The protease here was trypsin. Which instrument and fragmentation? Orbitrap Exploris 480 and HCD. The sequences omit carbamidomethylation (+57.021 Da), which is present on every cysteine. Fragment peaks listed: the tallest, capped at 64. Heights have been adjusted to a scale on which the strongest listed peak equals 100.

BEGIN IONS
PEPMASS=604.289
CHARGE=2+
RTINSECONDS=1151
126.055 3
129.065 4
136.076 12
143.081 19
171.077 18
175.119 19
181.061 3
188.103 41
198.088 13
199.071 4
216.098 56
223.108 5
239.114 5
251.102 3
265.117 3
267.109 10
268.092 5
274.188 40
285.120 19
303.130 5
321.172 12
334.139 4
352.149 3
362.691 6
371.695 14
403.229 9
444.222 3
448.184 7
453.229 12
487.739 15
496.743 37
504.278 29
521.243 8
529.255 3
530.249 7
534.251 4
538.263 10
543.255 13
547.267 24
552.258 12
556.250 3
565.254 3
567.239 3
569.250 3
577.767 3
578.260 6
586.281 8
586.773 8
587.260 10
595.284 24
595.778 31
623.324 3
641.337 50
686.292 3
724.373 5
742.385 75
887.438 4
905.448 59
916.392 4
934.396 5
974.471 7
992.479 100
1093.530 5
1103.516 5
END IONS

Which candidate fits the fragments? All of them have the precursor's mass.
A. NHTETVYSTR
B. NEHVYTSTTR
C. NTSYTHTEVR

NTSYTHTEVR, choice C.

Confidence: 0.99
Labelled peaks:
136.08: Imm-Y
175.12: y1
188.10: a2
198.09: b2-H2O
199.07: b2-NH3
216.10: b2
223.11: internal-SY-CO
239.11: internal-TH
251.10: internal-SY
265.12: internal-YT
274.19: y2
285.12: b3-H2O
303.13: b3
321.17: y5++
334.14: internal-TSY-H2O
352.15: internal-TSY
362.69: y6-H2O++
371.70: y6++
403.23: y3
444.22: y7-H2O++
448.18: b4-H2O
453.23: y7++
487.74: y8-H2O++
496.74: y8++
504.28: y4
538.26: y9-H2O++
547.27: y9++
567.24: b5
595.28: prec-H2O++
595.78: prec-NH3++
623.32: y5-H2O
641.34: y5
686.29: b6-H2O
724.37: y6-H2O
742.39: y6
887.44: y7-H2O
905.45: y7
934.40: b8
974.47: y8-H2O
992.48: y8
1093.53: y9